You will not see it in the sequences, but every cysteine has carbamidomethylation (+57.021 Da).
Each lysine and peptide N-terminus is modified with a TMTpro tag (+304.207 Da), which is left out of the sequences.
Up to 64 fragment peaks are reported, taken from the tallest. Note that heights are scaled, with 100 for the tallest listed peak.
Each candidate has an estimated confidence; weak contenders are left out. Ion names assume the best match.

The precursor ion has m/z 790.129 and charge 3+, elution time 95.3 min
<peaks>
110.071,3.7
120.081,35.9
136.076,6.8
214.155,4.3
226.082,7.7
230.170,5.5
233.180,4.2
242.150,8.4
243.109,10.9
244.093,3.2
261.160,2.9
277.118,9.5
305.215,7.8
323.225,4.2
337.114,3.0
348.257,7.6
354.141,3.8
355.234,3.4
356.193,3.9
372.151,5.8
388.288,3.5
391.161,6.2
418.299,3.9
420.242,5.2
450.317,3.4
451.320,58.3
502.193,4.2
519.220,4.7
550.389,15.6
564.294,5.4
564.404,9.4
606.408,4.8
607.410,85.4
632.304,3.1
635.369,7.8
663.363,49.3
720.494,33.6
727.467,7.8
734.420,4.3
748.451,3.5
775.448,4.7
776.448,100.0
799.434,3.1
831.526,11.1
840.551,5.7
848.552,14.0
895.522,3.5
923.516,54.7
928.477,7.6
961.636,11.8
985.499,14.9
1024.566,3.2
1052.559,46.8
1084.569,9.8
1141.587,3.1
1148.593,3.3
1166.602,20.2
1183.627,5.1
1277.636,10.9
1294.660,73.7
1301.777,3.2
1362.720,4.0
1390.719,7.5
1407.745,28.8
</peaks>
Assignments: 120.081 (F immonium), 214.155 (internal QL-CO), 226.082 (internal EN-H2O), 242.150 (internal QL), 243.109 (internal NQ), 244.093 (internal EN), 261.160 (internal LF), 277.118 (internal FE), 305.215 (intact tag), 354.141 (internal ENQ-H2O), 355.234 (internal QLL), 356.193 (internal NQL), 372.151 (internal ENQ), 391.161 (internal FEN), 420.242 (b(1)), 451.320 (y(1)), 519.220 (internal FENQ), 550.389 (y(2)), 564.294 (b(3)), 607.410 (y(3)), 635.369 (a(4)), 663.363 (b(4)), 720.494 (y(4)), 748.451 (a(5)), 776.448 (b(5)), 831.526 (y(5)-NH3), 848.552 (y(5)), 895.522 (a(6)), 923.516 (b(6)), 961.636 (y(6)), 1024.566 (a(7)), 1052.559 (b(7)), 1148.593 (b(8)-H2O), 1166.602 (b(8)), 1277.636 (b(9)-NH3), 1294.660 (b(9)), 1390.719 (b(10)-NH3), 1407.745 (b(10))
Best candidate: N[+0.9840]SGVLFENQLLQIGVK
Chance of being right: 99%
Formula: C95[13C]14H180N22[15N]4O31
Share of listed intensity explained: 85%
Protein match: AP-2 complex subunit alpha (Ap2a1, A0A8I6A4J2)
Protein's organism: Rattus norvegicus
Stretches of unproven order: S2-G3

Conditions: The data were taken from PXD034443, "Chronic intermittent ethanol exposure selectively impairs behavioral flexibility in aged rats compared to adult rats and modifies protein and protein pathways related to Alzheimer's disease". The sample analysed here came from Rattus norvegicus. Sample conditions: material: hippocampus; time: aged (70 weeks old at start); tmt mix: ethanol gavage and water gavage rats; fraction: 9. The peptides come from proteins digested with trypsin. Measured on Q Exactive HF.